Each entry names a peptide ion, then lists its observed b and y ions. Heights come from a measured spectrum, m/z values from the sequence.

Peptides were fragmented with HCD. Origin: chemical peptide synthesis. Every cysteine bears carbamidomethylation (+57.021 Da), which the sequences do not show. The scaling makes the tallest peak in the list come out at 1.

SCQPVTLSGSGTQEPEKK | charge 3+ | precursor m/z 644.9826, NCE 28
	(147.113 0.020) y1
	(248.070 0.240) b2
	(275.208 0.030) y2
	(376.129 0.100) b3
	(501.303 0.060) y4
	(530.767 0.010) y10^2
	(574.283 0.060) y11^2
	(630.346 0.010) y5
	(630.825 0.040) y12^2
	(681.349 0.110) y13^2
	(730.883 0.050) y14^2
	(758.404 0.010) y6
	(779.410 1.000) y15^2
	(843.439 0.190) y16^2
	(916.473 0.020) y8
	(1003.505 0.010) y9
	(1060.527 0.040) y10
	(1147.559 0.060) y11
	(1260.643 0.010) y12
	(1361.691 0.020) y13

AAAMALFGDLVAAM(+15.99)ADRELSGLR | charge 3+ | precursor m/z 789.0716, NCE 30
	(143.081 0.190) b2
	(175.119 0.090) y1
	(214.119 0.390) b3
	(345.159 0.190) b4
	(415.746 0.050) y7^2
	(416.196 0.140) b5
	(529.280 0.080) b6
	(617.814 0.020) y11^2
	(653.333 0.070) y12^2
	(676.349 0.020) b7
	(702.867 0.080) y13^2
	(759.409 0.180) y14^2
	(816.922 0.110) y15^2
	(830.484 0.070) y7
	(845.433 0.660) y16^2
	(846.416 0.170) b17^2
	(918.967 1.000) y17^2
	(975.509 0.590) y18^2
	(1011.028 0.580) y19^2
	(1076.548 0.200) y20^2
	(1112.067 0.090) y21^2
	(1147.585 0.020) y22^2

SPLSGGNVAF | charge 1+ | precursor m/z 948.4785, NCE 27
	(185.092 0.100) b2
	(298.176 0.270) b3
	(336.192 0.020) y3
	(385.208 0.220) b4
	(442.230 0.120) b5
	(450.235 0.010) y4
	(499.251 0.170) b6
	(564.278 0.040) y6
	(613.294 0.640) b7
	(651.310 0.120) y7
	(712.362 1.000) b8
	(764.394 0.020) y8
	(783.400 0.350) b9
	(861.446 0.060) y9

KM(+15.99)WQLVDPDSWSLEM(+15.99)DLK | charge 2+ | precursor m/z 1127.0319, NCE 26
	(260.197 0.235) y2
	(276.138 0.118) b2
	(590.276 0.059) b4
	(651.302 0.059) y5
	(703.360 0.118) b5
	(802.428 0.353) b6
	(851.418 0.059) y7
	(917.455 0.765) b7
	(1053.979 0.059) b17^2
	(1124.529 0.177) y9
	(1129.535 0.118) b9
	(1336.609 1.000) y11
	(1402.646 0.059) b11
	(1451.636 0.353) y12
	(1550.704 0.177) y13
	(1663.788 0.118) y14

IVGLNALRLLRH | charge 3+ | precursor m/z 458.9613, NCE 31
	(156.077 0.040) y1
	(213.160 0.070) b2
	(270.181 0.010) b3
	(496.809 0.030) y8^2
	(497.308 0.010) b5
	(553.351 0.030) y9^2
	(581.862 1.000) y10^2
	(631.396 0.350) y11^2

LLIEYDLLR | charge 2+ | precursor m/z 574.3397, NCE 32
	(175.119 0.130) y1
	(227.175 0.870) b2
	(288.203 0.040) y2
	(340.259 0.050) b3
	(401.287 0.240) y3
	(461.256 0.020) y7^2
	(469.302 0.020) b4
	(516.314 0.130) y4
	(679.377 0.590) y5
	(808.420 0.790) y6
	(921.504 1.000) y7
	(1034.588 0.120) y8